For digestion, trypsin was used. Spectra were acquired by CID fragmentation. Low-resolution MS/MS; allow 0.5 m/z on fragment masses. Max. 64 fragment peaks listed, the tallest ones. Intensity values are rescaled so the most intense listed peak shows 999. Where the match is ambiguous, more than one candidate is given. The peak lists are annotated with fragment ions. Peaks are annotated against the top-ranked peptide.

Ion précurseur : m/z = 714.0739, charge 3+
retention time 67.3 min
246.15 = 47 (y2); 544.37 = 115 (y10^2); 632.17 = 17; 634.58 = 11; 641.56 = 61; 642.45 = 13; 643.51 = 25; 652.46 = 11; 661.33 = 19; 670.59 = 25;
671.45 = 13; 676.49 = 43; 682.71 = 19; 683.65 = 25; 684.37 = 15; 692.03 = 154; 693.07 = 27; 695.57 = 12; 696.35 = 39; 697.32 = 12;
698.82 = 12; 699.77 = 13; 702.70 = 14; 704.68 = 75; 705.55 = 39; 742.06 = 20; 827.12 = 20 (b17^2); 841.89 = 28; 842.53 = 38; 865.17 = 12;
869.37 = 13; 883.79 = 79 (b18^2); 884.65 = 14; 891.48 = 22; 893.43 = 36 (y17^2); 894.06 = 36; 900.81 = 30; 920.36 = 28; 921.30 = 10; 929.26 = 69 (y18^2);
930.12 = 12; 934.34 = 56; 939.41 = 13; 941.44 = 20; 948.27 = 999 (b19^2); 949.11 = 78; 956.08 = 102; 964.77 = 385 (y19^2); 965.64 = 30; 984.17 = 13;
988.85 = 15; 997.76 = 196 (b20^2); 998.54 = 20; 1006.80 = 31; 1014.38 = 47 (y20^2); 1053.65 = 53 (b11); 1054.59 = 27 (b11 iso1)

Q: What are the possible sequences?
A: IVAAGSGRVLESGERVALEVK, probability 99%

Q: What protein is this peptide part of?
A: Co-chaperonin GroES (groES, P28599), residues 39 to 59.